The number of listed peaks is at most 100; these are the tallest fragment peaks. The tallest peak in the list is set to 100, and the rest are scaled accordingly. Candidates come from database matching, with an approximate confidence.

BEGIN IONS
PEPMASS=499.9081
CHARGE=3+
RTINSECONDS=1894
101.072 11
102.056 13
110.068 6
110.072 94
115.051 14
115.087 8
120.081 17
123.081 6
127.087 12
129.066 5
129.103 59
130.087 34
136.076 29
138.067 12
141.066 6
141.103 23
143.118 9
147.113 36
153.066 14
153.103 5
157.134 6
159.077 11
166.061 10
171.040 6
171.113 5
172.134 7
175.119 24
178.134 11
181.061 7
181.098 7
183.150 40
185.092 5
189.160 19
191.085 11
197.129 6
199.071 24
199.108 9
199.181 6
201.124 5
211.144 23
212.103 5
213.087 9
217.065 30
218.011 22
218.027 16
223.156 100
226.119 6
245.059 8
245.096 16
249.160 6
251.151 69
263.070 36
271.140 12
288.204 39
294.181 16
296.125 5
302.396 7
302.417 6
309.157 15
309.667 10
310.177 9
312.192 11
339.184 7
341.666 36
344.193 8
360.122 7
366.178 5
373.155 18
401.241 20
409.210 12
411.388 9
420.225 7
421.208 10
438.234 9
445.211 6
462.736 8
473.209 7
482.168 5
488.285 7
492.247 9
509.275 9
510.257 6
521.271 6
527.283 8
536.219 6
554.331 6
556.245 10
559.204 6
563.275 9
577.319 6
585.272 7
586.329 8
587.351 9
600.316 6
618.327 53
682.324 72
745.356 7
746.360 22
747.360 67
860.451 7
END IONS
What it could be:
- M(ox)DPLTK(gg)PM(ox)QYK	secure
Mods: oxidation on M1, a diglycine remnant of ubiquitin on K6 and oxidation on M8
Theoretical neutral mass: 1496.7003 Da
Backbone bonds with an ion: 9 of 10
Protein: Ubiquitin carboxyl-terminal hydrolase 15 (USP15, Q9Y4E8)
Protein's organism: Homo sapiens
Measured neutral mass: 1496.702 Da
Fragment assignments: 147.113: y1, 310.177: y2, 438.234: y3, 585.272: y4, 682.324: y5, 341.666: y5²⁺, 462.736: y6²⁺, 618.327: y9²⁺, 263.070: b2, 360.122: b3, 473.209: b4, 129.103: y1-H2O, 130.087: y1-NH3, 420.225: y3-H2O, 421.208: y3-NH3, 521.271: y4-CH4SO, 309.667: y5-CH4SO²⁺, 586.329: y9-CH4SO²⁺, 199.071: b2-CH4SO, 245.059: b2-H2O, 296.125: b3-CH4SO, 409.210: b4-CH4SO, 510.257: b5-CH4SO, 556.245: b5-H2O, 445.211: a4, 294.181: internal-PLT-H2O, 312.192: internal-PLT, 373.155: internal-PM(ox)Q, 536.219: internal-PM(ox)QY, 554.331: internal-PLTK(gg), 101.072: immonium Q, 136.076: immonium Y

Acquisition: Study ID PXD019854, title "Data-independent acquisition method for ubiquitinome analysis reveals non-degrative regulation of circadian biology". The sample analysed here came from Homo sapiens. The enzyme used for digestion was trypsin. Peptides were fragmented with HCD and the spectra were recorded on Q Exactive.